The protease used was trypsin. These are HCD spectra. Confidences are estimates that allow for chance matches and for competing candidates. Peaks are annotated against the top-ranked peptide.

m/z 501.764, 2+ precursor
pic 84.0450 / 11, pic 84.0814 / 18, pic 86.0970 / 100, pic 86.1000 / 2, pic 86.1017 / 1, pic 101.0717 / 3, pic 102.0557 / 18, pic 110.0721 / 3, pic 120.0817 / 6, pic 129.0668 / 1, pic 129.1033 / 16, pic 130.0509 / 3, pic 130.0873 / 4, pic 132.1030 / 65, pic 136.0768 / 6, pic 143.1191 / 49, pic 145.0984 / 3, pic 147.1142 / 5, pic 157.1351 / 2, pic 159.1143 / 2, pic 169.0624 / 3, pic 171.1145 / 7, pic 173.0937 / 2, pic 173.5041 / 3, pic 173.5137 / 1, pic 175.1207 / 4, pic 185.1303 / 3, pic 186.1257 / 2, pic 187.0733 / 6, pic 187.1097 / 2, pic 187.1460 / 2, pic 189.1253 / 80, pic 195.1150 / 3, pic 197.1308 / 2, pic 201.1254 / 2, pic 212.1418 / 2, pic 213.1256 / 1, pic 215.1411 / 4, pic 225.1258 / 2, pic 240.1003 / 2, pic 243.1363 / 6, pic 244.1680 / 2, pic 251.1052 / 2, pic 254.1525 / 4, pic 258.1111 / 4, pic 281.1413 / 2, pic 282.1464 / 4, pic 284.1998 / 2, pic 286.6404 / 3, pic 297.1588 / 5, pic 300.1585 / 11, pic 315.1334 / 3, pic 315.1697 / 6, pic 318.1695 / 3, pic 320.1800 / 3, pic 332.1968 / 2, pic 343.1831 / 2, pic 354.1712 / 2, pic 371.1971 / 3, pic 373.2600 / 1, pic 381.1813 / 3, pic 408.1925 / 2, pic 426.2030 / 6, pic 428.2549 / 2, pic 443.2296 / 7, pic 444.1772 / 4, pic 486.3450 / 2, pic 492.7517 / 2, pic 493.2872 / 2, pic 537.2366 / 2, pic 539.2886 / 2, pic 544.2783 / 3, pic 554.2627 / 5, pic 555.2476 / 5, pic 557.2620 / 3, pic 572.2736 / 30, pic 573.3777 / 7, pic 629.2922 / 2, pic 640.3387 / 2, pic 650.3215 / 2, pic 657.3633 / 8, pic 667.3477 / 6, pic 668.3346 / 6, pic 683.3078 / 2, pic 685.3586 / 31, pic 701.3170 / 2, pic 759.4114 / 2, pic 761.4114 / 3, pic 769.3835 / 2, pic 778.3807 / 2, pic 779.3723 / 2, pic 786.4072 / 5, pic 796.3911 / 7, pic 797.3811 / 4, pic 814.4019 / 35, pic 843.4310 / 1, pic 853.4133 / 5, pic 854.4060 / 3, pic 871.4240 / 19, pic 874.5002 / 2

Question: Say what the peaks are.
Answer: 132.1030 [y1], 189.1253 [y2], 318.1695 [y3], 186.1257 [b2], 315.1697 [b3], 443.2296 [b4], 572.2736 [b5], 286.6404 [b5^2], 685.3586 [b6], 343.1831 [b6^2], 814.4019 [b7], 871.4240 [b8], 171.1145 [y2-H2O], 300.1585 [y3-H2O], 297.1588 [b3-H2O], 426.2030 [b4-NH3], 554.2627 [b5-H2O], 555.2476 [b5-NH3], 667.3477 [b6-H2O], 668.3346 [b6-NH3], 796.3911 [b7-H2O], 797.3811 [b7-NH3], 853.4133 [b8-H2O], 854.4060 [b8-NH3], 544.2783 [a5], 657.3633 [a6], 786.4072 [a7], 843.4310 [a8], 169.0624 [internal GE-H2O], 187.0733 [internal GE], 215.1411 [internal EL-CO], 225.1258 [internal EL-H2O], 240.1003 [internal EQ-H2O], 243.1363 [internal EL], 258.1111 [internal EQ], 315.1334 [internal GEQ], 371.1971 [internal QEL], 444.1772 [internal GEQE], 84.0450 [immonium E-H2O], 84.0814 [immonium K-NH3], 86.0970 [immonium L/I], 101.0717 [immonium Q], 102.0557 [immonium E]

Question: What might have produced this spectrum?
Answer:
1) KGEQELEGL, near certain

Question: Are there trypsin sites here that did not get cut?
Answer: Yes, 1; the enzyme did not cut after K1.

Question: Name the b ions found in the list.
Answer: b2, b3, b4, b5, b6, b7 and b8.

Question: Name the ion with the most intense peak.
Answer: The annotation at m/z 86.0970 is immonium L/I, which stands for the immonium ion of leucine or isoleucine.

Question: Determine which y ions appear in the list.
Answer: y1, y2 and y3.